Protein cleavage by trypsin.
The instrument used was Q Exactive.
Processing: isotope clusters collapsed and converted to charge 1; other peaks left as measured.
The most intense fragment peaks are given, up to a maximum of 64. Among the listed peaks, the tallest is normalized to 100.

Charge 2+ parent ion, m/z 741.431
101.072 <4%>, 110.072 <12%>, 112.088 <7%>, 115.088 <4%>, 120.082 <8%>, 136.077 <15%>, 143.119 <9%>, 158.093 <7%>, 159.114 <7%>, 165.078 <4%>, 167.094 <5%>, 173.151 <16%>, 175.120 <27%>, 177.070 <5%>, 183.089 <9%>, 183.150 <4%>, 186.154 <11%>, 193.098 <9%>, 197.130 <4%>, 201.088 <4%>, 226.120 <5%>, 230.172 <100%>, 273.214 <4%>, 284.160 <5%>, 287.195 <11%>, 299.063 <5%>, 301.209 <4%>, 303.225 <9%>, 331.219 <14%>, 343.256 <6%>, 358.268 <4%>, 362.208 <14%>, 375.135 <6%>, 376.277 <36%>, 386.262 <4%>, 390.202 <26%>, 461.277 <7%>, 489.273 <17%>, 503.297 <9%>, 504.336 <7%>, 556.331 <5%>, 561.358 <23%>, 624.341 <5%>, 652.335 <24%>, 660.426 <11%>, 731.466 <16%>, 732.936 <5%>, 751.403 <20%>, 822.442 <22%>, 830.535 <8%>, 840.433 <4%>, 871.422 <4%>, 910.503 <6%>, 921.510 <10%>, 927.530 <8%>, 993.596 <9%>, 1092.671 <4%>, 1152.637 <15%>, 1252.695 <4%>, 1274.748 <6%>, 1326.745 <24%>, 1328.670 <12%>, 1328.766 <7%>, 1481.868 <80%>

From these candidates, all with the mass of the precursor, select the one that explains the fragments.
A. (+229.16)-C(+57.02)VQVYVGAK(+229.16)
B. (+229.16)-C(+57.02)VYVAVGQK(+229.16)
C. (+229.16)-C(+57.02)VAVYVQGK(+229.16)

Chosen: B ((+229.16)-C(+57.02)VYVAVGQK(+229.16)). Matches among the b and y ions: 6 for A, 14 for B and 9 for C.

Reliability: near certain
Assigned peaks: tag ion 230.172, prec 1481.868, y1 376.277, b1 390.202, b3 652.335, y3 561.358, b5 822.442, b4 751.403, b2 489.273, y5 731.466, imm(Y) 136.077, a1 362.208, y4 660.426, b6 921.510, y7 993.596, y6 830.535, y2 504.336, a2 461.277, a3 624.341, imm(Q) 101.072, y8 1092.671, y1-H2O 358.268